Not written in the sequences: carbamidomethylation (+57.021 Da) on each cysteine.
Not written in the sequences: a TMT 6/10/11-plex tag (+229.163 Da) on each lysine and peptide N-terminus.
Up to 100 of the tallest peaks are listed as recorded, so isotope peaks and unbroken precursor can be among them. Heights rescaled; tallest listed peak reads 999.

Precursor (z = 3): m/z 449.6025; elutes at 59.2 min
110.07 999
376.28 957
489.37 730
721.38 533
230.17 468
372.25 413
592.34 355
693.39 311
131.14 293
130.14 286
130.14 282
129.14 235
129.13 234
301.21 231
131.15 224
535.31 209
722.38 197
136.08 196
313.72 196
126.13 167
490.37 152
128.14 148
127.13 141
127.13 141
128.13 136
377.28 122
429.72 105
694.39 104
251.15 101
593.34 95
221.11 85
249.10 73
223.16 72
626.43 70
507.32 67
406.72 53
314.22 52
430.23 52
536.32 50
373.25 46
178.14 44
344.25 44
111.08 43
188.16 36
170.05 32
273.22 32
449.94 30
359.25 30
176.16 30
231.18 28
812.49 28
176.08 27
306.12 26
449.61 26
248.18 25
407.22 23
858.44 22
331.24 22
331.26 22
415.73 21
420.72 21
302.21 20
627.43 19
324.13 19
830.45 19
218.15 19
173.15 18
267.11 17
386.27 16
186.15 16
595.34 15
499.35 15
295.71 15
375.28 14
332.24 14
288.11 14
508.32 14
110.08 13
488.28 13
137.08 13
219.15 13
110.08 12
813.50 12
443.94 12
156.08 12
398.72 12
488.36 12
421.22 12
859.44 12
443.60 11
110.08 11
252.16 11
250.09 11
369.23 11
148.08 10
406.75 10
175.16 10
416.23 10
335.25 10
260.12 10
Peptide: AAYGEHLK
Posterior probability: 0.99
Theoretical neutral mass: 1345.7760 Da
Mass error: +7.2 ppm
Matched intensity: 93%
Bond coverage: 7 of 7
Species: Desulfitobacterium hafniense
Precursor neutral mass: 1345.786 Da
Residues whose order the peaks leave open: none
Marked peaks: 110.07 -> imm(H), 376.28 -> y1, 489.37 -> y2, 721.38 -> b5, 230.17 -> tag ion, 372.25 -> b2, 592.34 -> b4, 693.39 -> a5, 131.14 -> reporter ion, 130.14 -> reporter ion, 130.14 -> reporter ion, 129.14 -> reporter ion, 129.13 -> reporter ion, 301.21 -> b1, 131.15 -> reporter ion, 535.31 -> b3, 722.38 -> b5 M+1, 136.08 -> imm(Y), 313.72 -> y3^2+, 126.13 -> reporter ion, 490.37 -> y2 M+1, 128.14 -> reporter ion, 127.13 -> reporter ion, 127.13 -> reporter ion, 128.13 -> reporter ion, 377.28 -> y1 M+1, 429.72 -> b6^2+, 694.39 -> a5 M+1, 251.15 -> int HL, 593.34 -> b4 M+1, 249.10 -> int EH-18, 223.16 -> int HL-28, 626.43 -> y3, 507.32 -> a3, 314.22 -> y3^2+ M+1, 430.23 -> b6^2+ M+1, 536.32 -> b3 M+1, 373.25 -> b2 M+1, 344.25 -> a2, 273.22 -> a1, 449.94 -> p^3+ M+1, 359.25 -> y1-17, 231.18 -> tag ion M+1, 812.49 -> y5, 306.12 -> int GEH-18, 449.61 -> p^3+, 858.44 -> b6, 420.72 -> b6-18^2+, 302.21 -> b1 M+1, 627.43 -> y3 M+1, 324.13 -> int GEH, 830.45 -> a6, 267.11 -> int EH, 508.32 -> a3 M+1, 488.28 -> y6^2+, 137.08 -> imm(Y) M+1, 813.50 -> y5 M+1, 443.94 -> p-18^3+ M+1, 421.22 -> b6-18^2+ M+1, 859.44 -> b6 M+1, 443.60 -> p-18^3+, 252.16 -> int HL M+1, 369.23 -> y4-18^2+, 406.75 -> y5^2+

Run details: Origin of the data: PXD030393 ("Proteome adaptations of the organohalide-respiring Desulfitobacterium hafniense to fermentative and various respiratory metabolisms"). This sample is of Desulfitobacterium hafniense DCB-2 origin. The sample: strain: DCB-2; material: cells; extract: OFF-Gel peptide fraction; fraction: 09. Proteolytic enzyme: trypsin. Precursors were fragmented using HCD; instrument: Orbitrap Fusion Lumos.